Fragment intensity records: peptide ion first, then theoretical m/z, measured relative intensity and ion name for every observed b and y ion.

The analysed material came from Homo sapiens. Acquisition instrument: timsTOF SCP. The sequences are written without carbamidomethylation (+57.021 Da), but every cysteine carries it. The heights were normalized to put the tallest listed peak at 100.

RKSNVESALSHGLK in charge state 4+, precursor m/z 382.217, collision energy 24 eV
260.197 5 y2
285.203 58 b2
317.218 62 y3
372.235 40 b3
401.214 12 b7^2+
436.733 100 b8^2+
454.277 46 y4
486.278 22 b4
541.309 59 y5
585.347 33 b5
605.320 33 b11^2+
654.393 32 y6
714.389 51 b6
725.430 83 y7
812.462 30 y8

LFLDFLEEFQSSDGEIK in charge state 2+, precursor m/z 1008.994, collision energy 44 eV
446.261 90 y4
489.271 100 b4
749.423 60 b6
1007.508 73 b8
1010.479 69 y9
1268.564 55 y11
1643.744 10 y14

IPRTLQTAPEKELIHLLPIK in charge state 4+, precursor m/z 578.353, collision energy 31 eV
260.197 93 y2
357.250 100 y3
405.745 98 b7^2+
470.334 73 y4
581.377 47 b5
720.477 50 y6
833.561 31 y7

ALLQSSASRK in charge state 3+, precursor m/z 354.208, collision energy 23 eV
303.214 100 y2
382.206 59 y7^2+
390.246 73 y3
461.283 86 y4
548.315 35 y5
635.347 92 y6
763.406 75 y7

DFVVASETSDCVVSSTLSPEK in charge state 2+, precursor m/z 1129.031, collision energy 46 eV
276.155 98 y2
362.171 71 b3
373.208 100 y3
460.240 58 y4
461.239 34 b4
532.277 70 b5
619.309 54 b6
848.436 23 y8
849.399 51 b8
947.504 42 y9
1046.573 68 y10